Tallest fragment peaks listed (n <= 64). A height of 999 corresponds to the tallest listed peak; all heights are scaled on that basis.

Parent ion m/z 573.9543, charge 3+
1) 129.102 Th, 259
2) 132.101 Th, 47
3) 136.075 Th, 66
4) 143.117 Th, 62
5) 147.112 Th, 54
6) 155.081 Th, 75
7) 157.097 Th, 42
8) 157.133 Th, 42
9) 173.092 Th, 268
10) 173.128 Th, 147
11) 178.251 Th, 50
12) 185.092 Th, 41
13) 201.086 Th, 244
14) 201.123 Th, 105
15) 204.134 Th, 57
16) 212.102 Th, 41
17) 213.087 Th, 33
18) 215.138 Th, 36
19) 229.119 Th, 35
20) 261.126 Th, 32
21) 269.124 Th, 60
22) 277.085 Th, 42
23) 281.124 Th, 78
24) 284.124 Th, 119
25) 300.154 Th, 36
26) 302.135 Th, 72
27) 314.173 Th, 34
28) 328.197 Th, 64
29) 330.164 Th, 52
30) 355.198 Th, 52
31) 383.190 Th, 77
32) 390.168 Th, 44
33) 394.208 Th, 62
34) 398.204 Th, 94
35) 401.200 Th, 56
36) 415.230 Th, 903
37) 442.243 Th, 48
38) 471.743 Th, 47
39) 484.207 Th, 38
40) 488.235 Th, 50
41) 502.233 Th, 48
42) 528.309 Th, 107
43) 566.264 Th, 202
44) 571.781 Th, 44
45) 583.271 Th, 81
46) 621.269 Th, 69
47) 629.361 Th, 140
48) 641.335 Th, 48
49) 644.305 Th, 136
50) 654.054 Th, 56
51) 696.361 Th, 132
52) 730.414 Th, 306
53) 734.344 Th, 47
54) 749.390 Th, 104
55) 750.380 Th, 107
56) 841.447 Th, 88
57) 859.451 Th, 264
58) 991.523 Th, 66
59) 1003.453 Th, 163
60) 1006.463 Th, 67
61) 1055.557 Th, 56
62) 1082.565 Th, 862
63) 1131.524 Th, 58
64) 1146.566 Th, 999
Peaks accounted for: 147.112 is y1 +K, 204.134 is y2 +G, 415.230 is y4 +PN, 528.309 is y5 +L, 629.361 is y6 +T, 730.414 is y7 +T, 859.451 is y8 +E, 201.086 is b2 +AE, 302.135 is b3 +T, 401.200 is b4 +V, 129.102 is y1-18, 398.204 is y4-17, 841.447 is y8-18, 284.124 is b3-18, 383.190 is b4-18, 583.271 is b6-18, 696.361 is b7-18, 173.092 is a2, 269.124 is PNG internal, 300.154 is VEA internal, 314.173 is EAL internal, 330.164 is ETV internal, 390.168 is LM[Oxidation]E internal
Best candidate: AETVEALM[Oxidation]ETTLPNGK
Match probability: 0.99
Competing matches: n/a
Elemental formula: C72H122N18O28S
Theoretical neutral mass: 1718.8397 Da
Error: +0.8 ppm
Cleavages seen: 10 of 15
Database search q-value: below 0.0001
Protein match: Elongation factor Ts (tsf, P64054)
Measured neutral mass: 1718.841 Da
Order taken from the database: A1-E2, E5-M8, P13-N14

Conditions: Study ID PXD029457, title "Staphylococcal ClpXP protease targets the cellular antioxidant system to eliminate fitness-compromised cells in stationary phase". The sample derives from Staphylococcus aureus. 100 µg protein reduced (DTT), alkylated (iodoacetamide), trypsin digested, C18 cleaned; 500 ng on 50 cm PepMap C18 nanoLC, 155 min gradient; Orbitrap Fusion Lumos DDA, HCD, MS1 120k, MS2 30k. Digestion was done with trypsin. MS instrument: Orbitrap Fusion Lumos.